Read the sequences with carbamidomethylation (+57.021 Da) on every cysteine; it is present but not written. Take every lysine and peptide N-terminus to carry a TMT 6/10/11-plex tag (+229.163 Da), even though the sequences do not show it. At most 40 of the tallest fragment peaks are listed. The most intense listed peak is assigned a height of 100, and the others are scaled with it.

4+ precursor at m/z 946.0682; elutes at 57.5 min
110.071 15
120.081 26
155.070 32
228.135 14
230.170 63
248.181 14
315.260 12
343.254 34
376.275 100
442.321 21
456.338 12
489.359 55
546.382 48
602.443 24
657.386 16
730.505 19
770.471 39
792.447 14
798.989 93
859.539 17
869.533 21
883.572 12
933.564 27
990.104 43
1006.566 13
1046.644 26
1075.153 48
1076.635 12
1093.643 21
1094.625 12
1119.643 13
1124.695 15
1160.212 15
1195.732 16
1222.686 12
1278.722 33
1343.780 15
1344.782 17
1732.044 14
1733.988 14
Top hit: NLEAIVQEIKPTALIGVAAIGGAFSEQILK
Certainty: firm, 99%
PTMs: only the fixed ones
Calculated monoisotopic mass: 3780.2373 Da
Bonds covered: 18 of 29
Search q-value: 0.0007
Species: Homo sapiens
Residues whose order the peaks leave open: N1-A4, Q7-K10, P11-A13, G21-A23, F24-S25
Marked peaks: y1 376.275, y2 489.359, y3 602.443, y4 730.505, y5 859.539, y7 1093.643, y10 1278.722, b4 657.386, b5 770.471, b6 869.533, b10^2 798.989, b13^2 933.564, b14^2 990.104, b15^2 1046.644, b16^2 1075.153, b17^2 1124.695, b18^2 1160.212, b19^2 1195.732, b23^2 1344.782, y7-NH3 1076.635, b9-NH3 1222.686, int VQ 228.135, F immonium 120.081, tag ion 230.170

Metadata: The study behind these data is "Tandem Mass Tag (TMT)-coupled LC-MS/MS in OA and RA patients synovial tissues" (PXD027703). Origin (species): Homo sapiens. Experimental condition: run type: fraction series; material: synovial tissue; mixed groups: rheumatoid arthritis pools and osteoarthritis pools; extract: high pH reversed-phase peptide fraction. Digestion was done with trypsin. Spectra from Q Exactive, fragmentation method HCD.